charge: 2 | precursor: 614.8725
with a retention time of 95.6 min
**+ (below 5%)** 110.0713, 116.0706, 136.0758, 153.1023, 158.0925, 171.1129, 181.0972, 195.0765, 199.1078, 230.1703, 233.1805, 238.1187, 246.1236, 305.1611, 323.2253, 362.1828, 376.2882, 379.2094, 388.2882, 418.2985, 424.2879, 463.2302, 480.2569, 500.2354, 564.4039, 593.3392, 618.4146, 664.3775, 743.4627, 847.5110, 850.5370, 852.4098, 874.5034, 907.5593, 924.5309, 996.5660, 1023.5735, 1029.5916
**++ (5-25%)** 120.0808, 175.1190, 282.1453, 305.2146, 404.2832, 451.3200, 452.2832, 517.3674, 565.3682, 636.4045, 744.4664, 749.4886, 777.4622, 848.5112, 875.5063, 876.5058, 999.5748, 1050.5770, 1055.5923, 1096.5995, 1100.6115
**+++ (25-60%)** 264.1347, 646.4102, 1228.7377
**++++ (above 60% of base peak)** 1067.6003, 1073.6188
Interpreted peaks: 175.1190 y1 | 379.2094 y3 | 480.2569 y4 | 593.3392 y5 | 664.3775 y6 | 777.4622 y7 | 452.2832 b1 | 565.3682 b2 | 636.4045 b3 | 749.4886 b4 | 850.5370 b5 | 907.5593 b6 | 158.0925 y1-NH3 | 305.1611 y2-NH3 | 362.1828 y3-NH3 | 463.2302 y4-NH3 | 424.2879 a1 | 1228.7377 precursor | 120.0808 F immonium | 305.2146 intact tag
Sequence: [TMTpro]-FLALTGFR [strong, 90%]
Molecular formula: C53[13C]7H94N12[15N]2O13
Error: +0.3 ppm
Explained intensity: 24%
Cleavages seen: 7 of 7
Precursor neutral mass: 1227.730 Da
Termini: one end was not made by the enzyme

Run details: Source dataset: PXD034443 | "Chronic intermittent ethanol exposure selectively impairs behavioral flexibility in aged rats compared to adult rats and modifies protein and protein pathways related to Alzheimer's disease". Sample origin: Rattus norvegicus. Enzyme used for proteolysis: trypsin. The instrument in this experiment was Q Exactive HF.